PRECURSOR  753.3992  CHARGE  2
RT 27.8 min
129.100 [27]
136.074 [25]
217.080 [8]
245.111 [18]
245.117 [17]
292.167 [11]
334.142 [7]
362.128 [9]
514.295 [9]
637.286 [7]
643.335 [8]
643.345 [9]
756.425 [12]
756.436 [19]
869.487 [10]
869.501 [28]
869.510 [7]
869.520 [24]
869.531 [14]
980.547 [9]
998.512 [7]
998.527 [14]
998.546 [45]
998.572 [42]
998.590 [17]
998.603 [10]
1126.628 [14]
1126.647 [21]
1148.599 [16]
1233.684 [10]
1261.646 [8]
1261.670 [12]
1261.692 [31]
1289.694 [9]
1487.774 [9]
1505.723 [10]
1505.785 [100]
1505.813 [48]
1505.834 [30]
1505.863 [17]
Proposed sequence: DTYKELIERIPE
Match probability: 99%
Modified residues: none
Formula: C67H108N16O23
Monoisotopic mass: 1504.7773 Da
Precursor mass error: +4.3 ppm
Intensity explained: 44%
Bonds covered: 9 of 11
Protein match: Transferrin receptor protein 1 (TFRC, P02786)
Residues: 571-582
Species: Homo sapiens
Observed mass: 1504.784 Da
Order taken from the database: D1-T2, P11-E12
Matched peaks: 136.07 -> imm(Y) | 217.08 -> b2 | 245.11 -> y2 | 362.13 -> b3-H2O | 514.30 -> y4 | 637.29 -> b5 | 643.35 -> y5 | 756.43 -> y6 | 869.51 -> y7 | 980.55 -> y8-H2O | 998.55 -> y8 | 1126.65 -> y9 | 1148.60 -> b9 | 1233.68 -> a10 | 1261.67 -> b10 | 1289.69 -> y10 | 1505.79 -> precursor

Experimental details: The sample was taken from Homo sapiens. The sample: run type: fraction series; strain: IHW09100; material: HLA-homozygous B lymphoblastoid cells; medium: RPMI with 15% fetal bovine serum and sodium pyruvate; extract: HLA-DQ-bound peptides (SPVL3 antibody affinity eluate); fraction: RP-HPLC fraction 22. Keep in mind that nobody digested this sample with a protease before measuring it. What were the spectra measured on? TripleTOF 5600.